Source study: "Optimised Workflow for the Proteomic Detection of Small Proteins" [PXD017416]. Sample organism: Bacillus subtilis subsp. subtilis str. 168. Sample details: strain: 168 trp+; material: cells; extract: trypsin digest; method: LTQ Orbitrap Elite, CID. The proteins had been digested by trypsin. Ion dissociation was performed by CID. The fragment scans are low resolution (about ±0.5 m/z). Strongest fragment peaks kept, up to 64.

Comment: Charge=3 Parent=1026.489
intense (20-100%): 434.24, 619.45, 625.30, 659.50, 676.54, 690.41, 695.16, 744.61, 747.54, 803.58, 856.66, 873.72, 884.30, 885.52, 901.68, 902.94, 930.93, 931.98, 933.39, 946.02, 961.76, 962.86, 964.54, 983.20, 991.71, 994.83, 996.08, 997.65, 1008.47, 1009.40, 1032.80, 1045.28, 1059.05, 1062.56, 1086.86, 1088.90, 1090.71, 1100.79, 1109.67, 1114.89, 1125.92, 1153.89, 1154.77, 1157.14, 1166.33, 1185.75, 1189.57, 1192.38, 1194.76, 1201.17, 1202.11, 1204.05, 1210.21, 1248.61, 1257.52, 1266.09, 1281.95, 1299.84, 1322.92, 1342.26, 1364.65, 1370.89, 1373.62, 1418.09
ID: ELPELDDEFAKDIDEEVETLAELTE[Carbamidomethyl]K
Assignment confidence: 65%
Competing matches: other, 35%
Measured neutral mass: 3076.445 Da
Interpreted peaks: y(3) = 434.24, y(5) = 676.54, y(6) = 747.54, y(8) = 961.76, b(17)^2+ = 994.83, b(18)^2+ = 1059.05, b(9) = 1088.90, y(9) = 1090.71, b(19)^2+ = 1109.67, b(20)^2+ = 1166.33, y(10) = 1189.57, y(21)^2+ = 1248.61, b(22)^2+ = 1266.09, b(23)^2+ = 1322.92, b(24)^2+ = 1373.62